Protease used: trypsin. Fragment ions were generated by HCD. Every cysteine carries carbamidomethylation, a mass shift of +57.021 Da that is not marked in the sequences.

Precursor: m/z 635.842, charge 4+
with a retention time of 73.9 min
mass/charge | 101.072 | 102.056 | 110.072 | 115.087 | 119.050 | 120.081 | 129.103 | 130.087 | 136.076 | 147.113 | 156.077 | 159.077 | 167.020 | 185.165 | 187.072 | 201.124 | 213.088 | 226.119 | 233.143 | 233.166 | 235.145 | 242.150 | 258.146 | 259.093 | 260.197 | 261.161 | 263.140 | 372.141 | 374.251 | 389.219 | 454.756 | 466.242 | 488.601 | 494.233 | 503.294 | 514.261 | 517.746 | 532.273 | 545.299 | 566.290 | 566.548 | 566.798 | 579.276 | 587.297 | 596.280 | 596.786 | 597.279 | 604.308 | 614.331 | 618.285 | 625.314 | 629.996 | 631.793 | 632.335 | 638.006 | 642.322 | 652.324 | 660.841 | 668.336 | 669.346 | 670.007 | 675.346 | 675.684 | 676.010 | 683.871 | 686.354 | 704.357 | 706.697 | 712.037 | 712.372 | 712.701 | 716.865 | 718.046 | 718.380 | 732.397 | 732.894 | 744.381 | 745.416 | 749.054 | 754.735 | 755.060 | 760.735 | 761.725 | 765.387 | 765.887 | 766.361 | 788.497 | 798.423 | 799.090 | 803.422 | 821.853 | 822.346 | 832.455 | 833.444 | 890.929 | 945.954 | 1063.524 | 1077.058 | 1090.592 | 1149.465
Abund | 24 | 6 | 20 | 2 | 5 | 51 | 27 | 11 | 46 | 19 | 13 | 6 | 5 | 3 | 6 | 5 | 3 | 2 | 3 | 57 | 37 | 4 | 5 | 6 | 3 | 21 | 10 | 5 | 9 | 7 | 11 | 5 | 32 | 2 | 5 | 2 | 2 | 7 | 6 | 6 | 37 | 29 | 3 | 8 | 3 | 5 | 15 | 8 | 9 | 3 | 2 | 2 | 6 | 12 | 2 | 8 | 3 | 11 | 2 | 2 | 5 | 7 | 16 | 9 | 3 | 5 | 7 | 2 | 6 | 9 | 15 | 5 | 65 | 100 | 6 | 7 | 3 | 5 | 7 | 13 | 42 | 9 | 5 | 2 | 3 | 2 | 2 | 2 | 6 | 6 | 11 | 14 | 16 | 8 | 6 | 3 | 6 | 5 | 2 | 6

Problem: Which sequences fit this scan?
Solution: {"FLQPGSPRKPPMDEKSLEEARK": "very high"}

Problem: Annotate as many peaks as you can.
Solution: 101.072 (immonium Q), 102.056 (immonium E), 120.081 (immonium F), 129.103 (y(1)-H2O), 130.087 (y(1)-NH3), 147.113 (y(1)), 233.166 (a(2)), 261.161 (b(2)), 374.251 (y(3)), 389.219 (b(3)), 503.294 (y(4)), 545.299 (y(9) 2+), 614.331 (y(5)-H2O), 632.335 (y(5)), 668.336 (y(11) 2+), 716.865 (y(12) 2+), 718.046 (y(19) 3+), 718.380 (y(19) 3+ isotope), 745.416 (y(6)), 760.735 (y(20) 3+), 765.387 (y(13) 2+), 765.887 (y(13) 2+ isotope), 798.423 (y(21) 3+), 832.455 (y(7))

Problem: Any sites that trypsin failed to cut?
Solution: 3, after R8, K15 and R21.

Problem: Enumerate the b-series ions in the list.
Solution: b2 and b3.